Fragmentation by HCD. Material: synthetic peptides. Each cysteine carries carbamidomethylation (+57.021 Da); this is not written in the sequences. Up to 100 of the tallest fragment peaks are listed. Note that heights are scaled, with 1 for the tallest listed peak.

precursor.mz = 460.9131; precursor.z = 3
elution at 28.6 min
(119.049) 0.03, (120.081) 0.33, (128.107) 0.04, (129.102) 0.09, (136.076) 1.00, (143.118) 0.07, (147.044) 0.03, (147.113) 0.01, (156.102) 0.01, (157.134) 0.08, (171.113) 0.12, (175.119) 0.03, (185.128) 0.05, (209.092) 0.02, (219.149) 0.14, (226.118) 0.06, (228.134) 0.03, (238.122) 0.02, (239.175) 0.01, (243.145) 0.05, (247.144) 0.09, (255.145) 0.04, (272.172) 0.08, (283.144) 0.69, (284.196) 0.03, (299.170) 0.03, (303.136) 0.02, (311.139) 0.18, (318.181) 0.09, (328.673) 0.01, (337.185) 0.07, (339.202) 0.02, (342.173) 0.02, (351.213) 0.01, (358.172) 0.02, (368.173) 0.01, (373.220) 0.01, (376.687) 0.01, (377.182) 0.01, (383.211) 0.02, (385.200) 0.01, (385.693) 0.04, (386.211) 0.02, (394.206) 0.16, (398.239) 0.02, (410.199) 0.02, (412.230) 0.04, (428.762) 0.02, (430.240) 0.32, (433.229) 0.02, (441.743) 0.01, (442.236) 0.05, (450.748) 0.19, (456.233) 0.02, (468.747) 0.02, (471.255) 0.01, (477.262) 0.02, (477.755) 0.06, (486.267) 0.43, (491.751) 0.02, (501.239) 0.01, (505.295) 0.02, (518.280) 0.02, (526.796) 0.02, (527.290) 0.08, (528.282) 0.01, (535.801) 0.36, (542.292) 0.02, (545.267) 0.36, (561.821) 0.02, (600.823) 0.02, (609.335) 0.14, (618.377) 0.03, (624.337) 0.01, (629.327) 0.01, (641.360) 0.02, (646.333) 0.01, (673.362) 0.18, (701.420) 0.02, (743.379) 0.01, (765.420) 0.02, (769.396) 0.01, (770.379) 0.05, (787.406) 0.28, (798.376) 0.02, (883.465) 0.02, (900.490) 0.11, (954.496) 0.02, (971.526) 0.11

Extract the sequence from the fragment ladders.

The precursor ion at m/z 460.9131 carries charge 3+, so its neutral mass is 1379.717 Da.

y series from the C-terminal end, starting value H2O + H+ (19.018):
y1 175.119: +156.101 = R
y2 272.172: +97.053 = P
y3 373.220: +101.048 = T
y4 430.240: +57.020 = G
y5 545.267: +115.027 = D
y6 673.362: +128.095 = K
y7 787.406: +114.044 = N
y8 900.490: +113.084 = L/I
y9 971.526: +71.036 = A
From the end of the y ladder to the whole peptide (MH+): 409.20 = residues left unassigned

Result: <gap 409.20>ALNKDGTPR, incomplete where a mass is shown. Mass does not tell L from I, so L stands for either.

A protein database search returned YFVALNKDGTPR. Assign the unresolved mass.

Gap 409.20 -> YFV (409.200)
Total: 1379.720 Da calculated, 1379.717 Da from the precursor.

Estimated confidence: 0.99
Marked peaks: imm Y = 136.076; a2 = 283.144; y9(2+) = 486.267; y5 = 545.267; y10(2+) = 535.801; imm F = 120.081; y4 = 430.240; y7 = 787.406; y8(2+) = 450.748; b2 = 311.139; y6 = 673.362; y7(2+) = 394.206; y11(2+) = 609.335; FV-CO internal = 219.149; VA internal = 171.113; y9 = 971.526; y8 = 900.490; FV internal = 247.144; FVA internal = 318.181; AL-CO internal = 157.134; y2 = 272.172; y10-NH3(2+) = 527.290; y6(2+) = 337.185; VA-CO internal = 143.118; y9-NH3(2+) = 477.755; y8-NH3(2+) = 442.236; NK internal = 243.145; AL internal = 185.128; y7-NH3 = 770.379; y7-NH3(2+) = 385.693; y2-NH3 = 255.145; y4-H2O = 412.230; LN internal = 228.134; VAL internal = 284.196; y1 = 175.119; ALN internal = 299.170; y10-H2O(2+) = 526.796; y11-NH3(2+) = 600.823; y9-H2O(2+) = 477.262; y9-NH3 = 954.496; y8-NH3 = 883.465; VALN internal = 398.239; NKD internal = 358.172; y6-NH3(2+) = 328.673; y3 = 373.220; y8-H2O(2+) = 441.743; LNKD internal = 471.255; y7-H2O = 769.396; y7-H2O(2+) = 385.200